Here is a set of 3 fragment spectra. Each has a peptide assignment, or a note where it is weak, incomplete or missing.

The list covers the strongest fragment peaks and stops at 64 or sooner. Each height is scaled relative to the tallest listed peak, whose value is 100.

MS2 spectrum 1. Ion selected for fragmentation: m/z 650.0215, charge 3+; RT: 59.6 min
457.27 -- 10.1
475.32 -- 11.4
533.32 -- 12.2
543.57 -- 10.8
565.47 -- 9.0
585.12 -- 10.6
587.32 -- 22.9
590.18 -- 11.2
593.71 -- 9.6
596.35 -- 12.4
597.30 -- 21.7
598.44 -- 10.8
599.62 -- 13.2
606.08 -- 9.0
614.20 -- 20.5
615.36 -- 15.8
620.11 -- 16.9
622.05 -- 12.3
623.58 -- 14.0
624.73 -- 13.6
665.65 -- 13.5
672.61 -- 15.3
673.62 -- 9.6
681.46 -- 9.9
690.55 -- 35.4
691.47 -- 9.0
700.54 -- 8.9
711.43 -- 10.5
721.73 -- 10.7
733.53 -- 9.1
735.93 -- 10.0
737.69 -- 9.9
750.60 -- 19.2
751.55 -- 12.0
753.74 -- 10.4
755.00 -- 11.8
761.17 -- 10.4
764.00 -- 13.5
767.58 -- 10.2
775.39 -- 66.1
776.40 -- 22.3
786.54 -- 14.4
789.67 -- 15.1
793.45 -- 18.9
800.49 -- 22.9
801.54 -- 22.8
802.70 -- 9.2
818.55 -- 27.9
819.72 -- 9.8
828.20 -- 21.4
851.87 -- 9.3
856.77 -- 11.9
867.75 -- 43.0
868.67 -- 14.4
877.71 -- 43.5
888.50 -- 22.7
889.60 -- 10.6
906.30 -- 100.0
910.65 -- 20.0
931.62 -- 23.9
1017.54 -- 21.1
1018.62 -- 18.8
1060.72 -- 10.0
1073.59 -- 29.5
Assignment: HGVQE[Dehydrated]LEIELQSQLSKK
Probability correct: 65%
Competing matches: HGVQELE[Dehydrated]IELQSQLSKK - 25%
Localization is not certain.
Peak annotations (best match):
- y4, 475.32
- b5, 533.32
- y10^2, 587.32
- y6, 690.55
- y6 13C, 691.47
- b13^2, 737.69
- y13^2, 764.00
- b7, 775.39
- b7 13C, 776.40
- y7-H2O, 800.49
- y7, 818.55
- y7 13C, 819.72
- y14^2, 828.20
- y15^2, 877.71
- b8, 888.50
- b8 13C, 889.60
- y16^2, 906.30
- y8, 931.62
- b9, 1017.54
- y9, 1060.72

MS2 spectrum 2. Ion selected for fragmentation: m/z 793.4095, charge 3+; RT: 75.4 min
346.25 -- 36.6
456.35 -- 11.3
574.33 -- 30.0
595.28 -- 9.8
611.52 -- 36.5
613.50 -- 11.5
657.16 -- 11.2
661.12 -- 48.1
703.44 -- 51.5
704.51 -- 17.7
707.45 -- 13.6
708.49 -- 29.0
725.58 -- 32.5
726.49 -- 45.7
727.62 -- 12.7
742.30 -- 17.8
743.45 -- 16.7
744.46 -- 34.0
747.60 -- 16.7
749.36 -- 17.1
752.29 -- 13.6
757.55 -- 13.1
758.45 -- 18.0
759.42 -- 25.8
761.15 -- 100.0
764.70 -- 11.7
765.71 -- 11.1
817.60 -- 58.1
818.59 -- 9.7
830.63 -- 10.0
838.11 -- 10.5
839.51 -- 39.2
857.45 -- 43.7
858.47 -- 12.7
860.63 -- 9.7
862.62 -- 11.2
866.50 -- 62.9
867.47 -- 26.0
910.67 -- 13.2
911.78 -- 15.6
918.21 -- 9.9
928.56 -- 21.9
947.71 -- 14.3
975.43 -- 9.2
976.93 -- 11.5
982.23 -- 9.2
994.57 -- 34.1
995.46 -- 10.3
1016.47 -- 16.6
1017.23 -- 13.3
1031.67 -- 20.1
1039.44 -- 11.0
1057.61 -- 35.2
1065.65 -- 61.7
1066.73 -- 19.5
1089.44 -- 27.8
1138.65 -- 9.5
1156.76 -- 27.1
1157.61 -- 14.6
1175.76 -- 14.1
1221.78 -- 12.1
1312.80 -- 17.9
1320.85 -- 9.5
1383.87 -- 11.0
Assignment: SLDLDSIIAEVKAQYEDIAQ[Deamidated]R
Probability correct: 50%
Competing matches: SLDLDSIIAEVKAQYEDIAQR at M+1 - 25%; SLDLDSIIAEVKAQ[Deamidated]YEDIAQR - 15%
Peak annotations (best match):
- y11^2, 661.12
- b7, 744.46
- y13^2, 761.15
- y20^3, 764.70
- b8-H2O, 839.51
- b8, 857.45
- b8 13C, 858.47
- y16^2, 918.21
- b9, 928.56
- y17^2, 975.43
- b10, 1057.61
- b11-H2O, 1138.65
- b11, 1156.76
- b11 13C, 1157.61

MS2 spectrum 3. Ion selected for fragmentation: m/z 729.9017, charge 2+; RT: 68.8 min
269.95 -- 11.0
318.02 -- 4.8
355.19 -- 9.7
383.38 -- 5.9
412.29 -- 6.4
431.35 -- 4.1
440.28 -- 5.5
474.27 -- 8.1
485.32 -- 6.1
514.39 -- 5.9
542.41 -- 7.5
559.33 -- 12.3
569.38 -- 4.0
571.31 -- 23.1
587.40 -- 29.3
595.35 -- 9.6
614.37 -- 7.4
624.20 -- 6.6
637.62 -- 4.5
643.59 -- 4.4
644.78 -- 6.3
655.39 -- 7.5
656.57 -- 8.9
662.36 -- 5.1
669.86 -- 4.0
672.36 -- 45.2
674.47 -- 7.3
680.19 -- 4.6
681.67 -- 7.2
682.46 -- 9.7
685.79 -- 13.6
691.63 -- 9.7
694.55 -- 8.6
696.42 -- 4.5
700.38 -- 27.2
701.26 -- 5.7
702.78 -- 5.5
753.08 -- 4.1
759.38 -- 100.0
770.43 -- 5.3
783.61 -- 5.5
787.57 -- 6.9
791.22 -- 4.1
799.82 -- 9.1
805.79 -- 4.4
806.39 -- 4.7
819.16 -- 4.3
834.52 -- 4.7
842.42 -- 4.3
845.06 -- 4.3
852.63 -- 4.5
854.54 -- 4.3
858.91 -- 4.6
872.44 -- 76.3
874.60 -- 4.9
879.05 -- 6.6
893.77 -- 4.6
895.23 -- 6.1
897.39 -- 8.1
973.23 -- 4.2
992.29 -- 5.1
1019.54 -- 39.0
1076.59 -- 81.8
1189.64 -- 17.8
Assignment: LGVLGFLSTGD[Dehydrated]QAAK
Probability correct: 75%
Competing matches: LGVLGFLST[Dehydrated]GDQAAK - 5%
Localization is not certain.
Peak annotations (best match):
- a4, 355.19
- b4, 383.38
- a5, 412.29
- b5, 440.28
- y5, 514.39
- a6, 559.33
- b6-H2O, 569.38
- y6, 571.31
- b6, 587.40
- y12^2, 595.35
- y7-NH3, 655.39
- y7, 672.36
- b7-H2O, 682.46
- b7, 700.38
- b7 13C, 701.26
- y8, 759.38
- b8, 787.57
- y9-H2O, 854.54
- y9, 872.44
- y10, 1019.54
- y11, 1076.59
- y12, 1189.64

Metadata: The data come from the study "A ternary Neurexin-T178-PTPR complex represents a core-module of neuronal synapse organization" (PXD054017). Species in the dataset: Mus musculus and Rattus norvegicus. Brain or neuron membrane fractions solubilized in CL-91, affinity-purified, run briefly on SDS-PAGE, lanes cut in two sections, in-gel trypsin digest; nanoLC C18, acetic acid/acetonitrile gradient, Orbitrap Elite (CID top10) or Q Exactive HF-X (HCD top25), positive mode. The sample: material: brain membrane fraction; genotype: HA-NLGN1 knock-in; treatment: affinity purification with anti-HA-NLGN1; method: Orbitrap Elite, CID top10. Enzyme: trypsin. Fragment tolerance: 0.5 m/z.